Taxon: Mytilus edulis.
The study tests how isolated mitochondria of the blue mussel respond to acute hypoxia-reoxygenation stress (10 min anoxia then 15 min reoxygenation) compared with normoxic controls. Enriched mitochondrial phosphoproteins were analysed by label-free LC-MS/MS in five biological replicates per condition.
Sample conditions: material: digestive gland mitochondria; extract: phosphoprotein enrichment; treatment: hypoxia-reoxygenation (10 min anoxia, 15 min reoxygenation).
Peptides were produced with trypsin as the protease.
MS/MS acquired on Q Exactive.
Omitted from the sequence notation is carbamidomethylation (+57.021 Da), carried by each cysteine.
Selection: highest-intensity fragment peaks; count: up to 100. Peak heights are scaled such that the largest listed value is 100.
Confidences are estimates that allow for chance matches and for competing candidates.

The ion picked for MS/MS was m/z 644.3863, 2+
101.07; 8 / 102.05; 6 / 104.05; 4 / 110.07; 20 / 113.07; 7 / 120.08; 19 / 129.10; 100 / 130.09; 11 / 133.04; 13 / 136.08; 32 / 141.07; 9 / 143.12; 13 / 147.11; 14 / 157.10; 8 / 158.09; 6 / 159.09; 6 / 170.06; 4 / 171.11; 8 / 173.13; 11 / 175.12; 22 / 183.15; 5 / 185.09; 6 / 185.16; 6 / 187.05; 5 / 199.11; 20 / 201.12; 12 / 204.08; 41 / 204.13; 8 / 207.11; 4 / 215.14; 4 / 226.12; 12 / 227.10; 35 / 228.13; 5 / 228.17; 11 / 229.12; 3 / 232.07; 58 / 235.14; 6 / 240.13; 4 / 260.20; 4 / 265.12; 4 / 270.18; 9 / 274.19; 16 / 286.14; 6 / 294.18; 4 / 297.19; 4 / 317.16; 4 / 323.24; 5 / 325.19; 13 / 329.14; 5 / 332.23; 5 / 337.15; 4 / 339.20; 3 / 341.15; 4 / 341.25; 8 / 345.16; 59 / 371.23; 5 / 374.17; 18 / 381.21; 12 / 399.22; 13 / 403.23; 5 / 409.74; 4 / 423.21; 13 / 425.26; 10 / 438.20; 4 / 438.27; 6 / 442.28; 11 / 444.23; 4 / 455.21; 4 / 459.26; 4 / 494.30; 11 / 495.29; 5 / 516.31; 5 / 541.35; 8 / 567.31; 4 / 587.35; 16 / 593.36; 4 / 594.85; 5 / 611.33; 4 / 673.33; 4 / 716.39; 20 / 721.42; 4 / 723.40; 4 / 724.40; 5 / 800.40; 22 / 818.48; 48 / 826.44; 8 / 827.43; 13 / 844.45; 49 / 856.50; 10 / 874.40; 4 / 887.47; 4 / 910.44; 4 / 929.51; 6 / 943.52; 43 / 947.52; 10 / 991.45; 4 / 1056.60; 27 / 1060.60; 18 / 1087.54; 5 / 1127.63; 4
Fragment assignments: 147.11 = y1; 294.18 = y2; 381.21 = y3; 494.30 = y4; 593.36 = y5; 721.42 = y7; 818.48 = y8; 409.74 = y8(2+); 947.52 = y9; 1060.60 = y10; 594.85 = y11(2+); 228.17 = b2; 341.25 = b3; 129.10 = y1-H2O; 130.09 = y1-NH3; 929.51 = y9-H2O; 323.24 = b3-H2O; 339.20 = b7-H2O(2+); 102.05 = immonium E; 120.08 = immonium F
Rank 1: VKLEPGAVISFK
Est. probability: 0.99
Also possible: none close
Modifications: none
Molecular formula: C61H102N14O16
Calculated mass: 1286.7598 Da
Cleavages seen: 10 of 11
Protein: Transmembrane 9 superfamily member (MEDL_48624, A0A8S3TRA1)
Location: 174-185
Protein's organism: Mytilus edulis
Observed mass: 1286.758 Da